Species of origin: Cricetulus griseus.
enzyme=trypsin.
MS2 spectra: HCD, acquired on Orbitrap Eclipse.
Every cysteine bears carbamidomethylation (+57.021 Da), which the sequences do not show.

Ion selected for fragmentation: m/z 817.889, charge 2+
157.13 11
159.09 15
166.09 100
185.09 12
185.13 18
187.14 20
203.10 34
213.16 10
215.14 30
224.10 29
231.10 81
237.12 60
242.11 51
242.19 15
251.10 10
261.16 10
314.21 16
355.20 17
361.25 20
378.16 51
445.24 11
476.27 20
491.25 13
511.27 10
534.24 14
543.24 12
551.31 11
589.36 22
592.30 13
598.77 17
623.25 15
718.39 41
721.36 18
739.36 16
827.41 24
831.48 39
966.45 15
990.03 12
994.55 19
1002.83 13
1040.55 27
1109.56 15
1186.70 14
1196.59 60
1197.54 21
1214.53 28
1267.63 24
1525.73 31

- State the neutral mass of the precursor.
  1633.763 Da, obtained as 2 × (m/z − 1.00728).

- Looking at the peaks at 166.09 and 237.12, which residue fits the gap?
  gap=71.03; residue=alanine (A); residue mass=71.04

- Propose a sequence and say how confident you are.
  TEFLTFMNTELAAF
Confidence in the match: very high

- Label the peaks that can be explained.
  166.09 = y(1), 237.12 = y(2), 231.10 = b(2), 378.16 = b(3), 491.25 = b(4), 592.30 = b(5), 1214.53 = b(10), 721.36 = b(6)-H2O, 203.10 = a(2)